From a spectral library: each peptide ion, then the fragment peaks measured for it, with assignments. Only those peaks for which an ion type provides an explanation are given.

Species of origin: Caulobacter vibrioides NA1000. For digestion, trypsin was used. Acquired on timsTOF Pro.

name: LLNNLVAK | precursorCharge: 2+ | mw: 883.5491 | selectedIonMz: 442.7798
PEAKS
218.1512 | 5% [y2]
317.2131 | 7% [y3]
342.1774 | 82% [internal LNN]
427.2624 | 5% [a4]
430.3017 | 7% [y4]
455.2607 | 11% [b4]
544.3481 | 17% [y5]
551.3259 | 4% [b5-NH3]
641.3574 | 24% [y6-NH3]
658.3889 | 100% [y6]
771.4703 | 40% [y7]
$$$$
Match confidence: near certain, 99%

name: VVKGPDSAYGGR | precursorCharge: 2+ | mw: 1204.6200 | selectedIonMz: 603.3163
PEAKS
289.1606 | 2% [y3]
366.2526 | 3% [b4-H2O]
384.2623 | 6% [b4]
435.2008 | 2% [y4-NH3]
452.2285 | 2% [y4]
523.2607 | 8% [y5]
610.2891 | 14% [y6]
725.3232 | 2% [y7]
822.3736 | 26% [y8]
879.3969 | 60% [y9]
900.4454 | 2% [b9-NH3]
990.4652 | 3% [y10-NH3]
1007.4904 | 100% [y10]
1106.5570 | 10% [y11]
1205.6249 | 86% [p]
$$$$
Match confidence: near certain, 99%